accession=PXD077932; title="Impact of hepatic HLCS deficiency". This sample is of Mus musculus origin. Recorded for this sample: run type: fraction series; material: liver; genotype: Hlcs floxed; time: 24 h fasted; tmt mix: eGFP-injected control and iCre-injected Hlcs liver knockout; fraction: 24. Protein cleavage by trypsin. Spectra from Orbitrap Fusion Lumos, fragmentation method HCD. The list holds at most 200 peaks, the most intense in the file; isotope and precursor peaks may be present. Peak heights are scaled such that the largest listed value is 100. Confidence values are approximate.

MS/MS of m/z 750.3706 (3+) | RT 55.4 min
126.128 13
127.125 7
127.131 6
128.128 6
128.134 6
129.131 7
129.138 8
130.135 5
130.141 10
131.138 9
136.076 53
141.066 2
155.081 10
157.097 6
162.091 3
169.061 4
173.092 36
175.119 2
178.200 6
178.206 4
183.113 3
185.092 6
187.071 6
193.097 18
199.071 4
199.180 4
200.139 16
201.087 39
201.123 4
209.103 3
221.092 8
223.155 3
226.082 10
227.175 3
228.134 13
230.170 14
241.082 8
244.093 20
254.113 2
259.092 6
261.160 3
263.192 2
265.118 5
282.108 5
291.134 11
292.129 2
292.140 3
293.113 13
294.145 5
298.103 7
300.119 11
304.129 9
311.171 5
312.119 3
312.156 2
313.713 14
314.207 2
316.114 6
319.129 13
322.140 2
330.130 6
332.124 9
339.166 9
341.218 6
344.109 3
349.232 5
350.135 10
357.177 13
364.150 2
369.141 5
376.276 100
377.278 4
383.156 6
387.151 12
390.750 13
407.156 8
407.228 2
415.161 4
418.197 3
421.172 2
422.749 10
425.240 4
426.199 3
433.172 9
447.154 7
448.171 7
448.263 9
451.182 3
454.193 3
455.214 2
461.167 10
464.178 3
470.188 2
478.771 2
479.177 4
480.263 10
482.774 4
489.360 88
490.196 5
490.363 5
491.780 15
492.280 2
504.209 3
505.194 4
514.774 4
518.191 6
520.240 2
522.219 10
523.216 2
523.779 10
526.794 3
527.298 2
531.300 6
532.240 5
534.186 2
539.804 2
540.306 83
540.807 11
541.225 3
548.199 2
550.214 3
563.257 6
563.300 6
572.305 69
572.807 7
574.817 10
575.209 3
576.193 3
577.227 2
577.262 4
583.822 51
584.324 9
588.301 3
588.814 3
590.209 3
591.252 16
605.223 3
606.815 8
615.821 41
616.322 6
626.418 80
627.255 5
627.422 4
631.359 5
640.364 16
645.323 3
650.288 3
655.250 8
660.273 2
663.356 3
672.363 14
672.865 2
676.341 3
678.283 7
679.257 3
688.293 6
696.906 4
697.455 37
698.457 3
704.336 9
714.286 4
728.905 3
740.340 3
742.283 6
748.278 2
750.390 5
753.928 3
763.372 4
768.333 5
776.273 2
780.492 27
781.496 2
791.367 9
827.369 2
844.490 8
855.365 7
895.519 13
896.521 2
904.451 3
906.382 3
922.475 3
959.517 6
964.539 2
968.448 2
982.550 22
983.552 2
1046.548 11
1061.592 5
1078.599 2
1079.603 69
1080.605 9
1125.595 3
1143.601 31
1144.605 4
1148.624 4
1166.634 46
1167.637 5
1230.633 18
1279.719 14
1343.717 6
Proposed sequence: AEEGYENLLSPSDM[Oxidation]AHIK[TMT6plex]
Confidence: firm
Modifications: oxidation on M14 and a TMT 6/10/11-plex tag on K18
Monoisotopic mass: 2248.0885 Da
Share of listed intensity explained: 81%
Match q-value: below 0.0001
Protein match: Alpha-2-macroglobulin receptor-associated protein (Lrpap1, P55302)
Observed mass: 2248.090 Da
Order taken from the database: A1-E2
Peak identities:
mz,ion
376.28,y1
489.36,y2
626.42,y3
313.71,y3(2+)
697.46,y4
349.23,y4(2+)
844.49,y5
422.75,y5(2+)
959.52,y6
480.26,y6(2+)
1046.55,y7
523.78,y7(2+)
1143.60,y8
572.31,y8(2+)
1230.63,y9
615.82,y9(2+)
1343.72,y10
672.36,y10(2+)
728.91,y11(2+)
201.09,b2
330.13,b3
387.15,b4
550.21,b5
679.26,b6
906.38,b8
780.49,y5-64
390.75,y5-64(2+)
895.52,y6-64
448.26,y6-64(2+)
982.55,y7-64
491.78,y7-64(2+)
514.77,y7-18(2+)
1079.60,y8-64
1125.60,y8-18
540.31,y8-64(2+)
563.30,y8-18(2+)
1166.63,y9-64
583.82,y9-64(2+)
606.82,y9-18(2+)
1279.72,y10-64
640.36,y10-64(2+)
663.36,y10-18(2+)
696.91,y11-64(2+)
312.12,b3-18
369.14,b4-18
776.27,b7-17
173.09,a2
522.22,a5
157.10,SP-28 internal
169.06,EG-18 internal
183.11,LS-18 internal
185.09,SP internal
187.07,EG internal
193.10,GY-28 internal
199.18,LL-28 internal
200.14,NL-28 internal
201.12,LS internal
209.10,AH internal
221.09,GY internal
226.08,EN-18 internal
227.18,LL internal
228.13,NL internal
241.08,EE-18 internal
244.09,EN internal
259.09,EE internal
265.12,YE-28 internal
282.11,PSD-18 internal
293.11,YE internal
298.10,EEG-18 internal
300.12,PSD internal
314.21,LLS internal
316.11,EEG internal
332.12,EGY-18 internal
339.17,ENL-18 internal
341.22,NLL internal
350.14,EGY internal
357.18,ENL internal
407.16,YEN internal
447.15,PSDM[Oxidation] internal
464.18,GYEN internal
479.18,EEGY internal
518.19,PSDM[Oxidation]A internal
520.24,YENL internal
655.25,PSDM[Oxidation]AH internal
136.08,imm(Y)
230.17,cleaved tag
126.13,tag reporter
127.13,tag reporter
127.13,tag reporter
128.13,tag reporter
128.13,tag reporter
129.13,tag reporter
129.14,tag reporter
130.14,tag reporter
130.14,tag reporter
131.14,tag reporter
377.28,y1 13C
490.36,y2 13C
492.28,y7-64(2+) 13C
540.81,y8-64(2+) 13C
572.81,y8(2+) 13C
584.32,y9-64(2+) 13C
616.32,y9(2+) 13C
627.42,y3 13C
672.87,y10(2+) 13C
698.46,y4 13C
781.50,y5-64 13C
896.52,y6-64 13C
983.55,y7-64 13C
1080.61,y8-64 13C
1144.61,y8 13C
1167.64,y9-64 13C